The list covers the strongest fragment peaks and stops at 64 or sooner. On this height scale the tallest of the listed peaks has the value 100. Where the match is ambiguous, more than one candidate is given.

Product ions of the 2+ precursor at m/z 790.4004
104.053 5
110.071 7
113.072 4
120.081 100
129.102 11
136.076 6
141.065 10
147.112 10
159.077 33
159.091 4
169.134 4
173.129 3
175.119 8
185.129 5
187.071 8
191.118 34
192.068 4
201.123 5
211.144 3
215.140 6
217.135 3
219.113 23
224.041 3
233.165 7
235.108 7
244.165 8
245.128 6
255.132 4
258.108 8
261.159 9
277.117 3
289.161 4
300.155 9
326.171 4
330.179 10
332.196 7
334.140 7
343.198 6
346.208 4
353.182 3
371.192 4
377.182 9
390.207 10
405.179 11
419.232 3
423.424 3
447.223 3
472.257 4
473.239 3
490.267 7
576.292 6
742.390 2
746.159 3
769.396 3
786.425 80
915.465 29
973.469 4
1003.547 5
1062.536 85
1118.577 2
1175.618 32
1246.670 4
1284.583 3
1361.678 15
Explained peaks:
mz,ion
120.081,immonium F
159.077,internal-AN(deam)-CO
159.091,immonium W
175.119,y1
185.129,internal-AI
187.071,internal-AN(deam)
191.118,a2
211.144,internal-PL
219.113,b2
233.165,internal-IF-CO
258.108,internal-AN(deam)A
261.159,internal-IF
277.117,internal-FE
289.161,y2
300.155,internal-N(deam)AI
332.196,internal-AIF
334.140,b3
371.192,internal-AN(deam)AI
377.182,a4
390.207,y3
405.179,b4
447.223,internal-N(deam)AIF
576.292,y4
769.396,y6-NH3
786.425,y6
915.465,y7
1062.536,y8
1175.618,y9
1246.670,y10
1361.678,y11
Sequence: FAN(deam)AIFEPLWTNR
Conf.: firm, 99%
PTMs: deamidation on N3
Chemical formula: C75H106N18O20
Explained intensity: 77%
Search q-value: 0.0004
Protein: Glucose-6-phosphate 1-dehydrogenase (zwf, P54547)
Neutral mass: 1578.786 Da

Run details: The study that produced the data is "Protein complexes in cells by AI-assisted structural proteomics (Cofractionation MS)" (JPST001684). Species sampled: Bacillus subtilis subsp. subtilis str. 168. Enzyme: trypsin. These spectra were measured on Q Exactive.